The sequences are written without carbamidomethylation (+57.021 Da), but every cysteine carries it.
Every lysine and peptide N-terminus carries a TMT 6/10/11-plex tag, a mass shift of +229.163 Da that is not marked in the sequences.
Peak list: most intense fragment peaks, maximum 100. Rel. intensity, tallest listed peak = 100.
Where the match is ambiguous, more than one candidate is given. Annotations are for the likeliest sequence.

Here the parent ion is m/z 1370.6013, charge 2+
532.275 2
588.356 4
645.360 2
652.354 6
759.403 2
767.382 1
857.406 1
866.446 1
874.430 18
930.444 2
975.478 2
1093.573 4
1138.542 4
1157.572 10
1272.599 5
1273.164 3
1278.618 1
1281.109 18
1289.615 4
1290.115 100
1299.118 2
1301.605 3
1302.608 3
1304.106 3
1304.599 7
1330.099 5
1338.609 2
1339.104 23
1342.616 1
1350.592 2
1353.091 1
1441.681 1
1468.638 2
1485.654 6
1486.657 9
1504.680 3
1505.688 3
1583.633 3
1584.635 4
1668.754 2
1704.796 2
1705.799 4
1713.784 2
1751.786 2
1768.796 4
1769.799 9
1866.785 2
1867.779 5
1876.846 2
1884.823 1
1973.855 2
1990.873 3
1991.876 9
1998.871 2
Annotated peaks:
y(3)+	652.354
y(4)+	767.382
y(5)+	930.444
y(7)+	1157.572
y(8)+	1272.599
y(12)+	1866.785
b(3)+	532.275
b(4)+	645.360
b(5)+	759.403
b(6)+	874.430
b(7)+	975.478
b(8)+	1138.542
b(9)+	1301.605
b(11)+	1583.633
y(3)-CH4SO+	588.356
y(5)-CH4SO+	866.446
y(7)-CH4SO+	1093.573
y(10)-H3PO4+	1504.680
y(12)-H3PO4+	1768.796
b(6)-NH3+	857.406
b(11)-H3PO4+	1485.654
b(15)-H3PO4+	1990.873
precursor-CH4SO++	1338.609
b(9)+ isotope	1302.608
b(11)-H3PO4+ isotope	1486.657
y(10)-H3PO4+ isotope	1505.688
b(11)+ isotope	1584.635
y(12)+ isotope	1867.779
Candidate peptides:
* GNMINDTYYS(ph)DNIYDM(ox)EK (high, 99%)
Precursor error: +1.1 ppm; Matched intensity: 35%; Backbone bonds with an ion: 12 of 17; Neutral mass: 2739.188 Da

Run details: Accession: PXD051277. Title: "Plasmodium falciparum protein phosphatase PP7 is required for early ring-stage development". Sample species: Plasmodium falciparum 3D7. Recorded for this sample: strain: 3D7 DiCre PP7-HA:loxP; material: schizonts (saponin-lysed parasite pellet); medium: RPMI 1640 with Albumax II in human erythrocytes; extract: SMOAC phosphopeptide enrichment, basic reversed-phase fractionation; tmt channels: vehicle (DMSO) vs rapamycin-induced PP7 disruption, 5 each; fraction: fraction 4. Digestion enzyme: trypsin. Instrument: Orbitrap Eclipse (fragmentation by CID).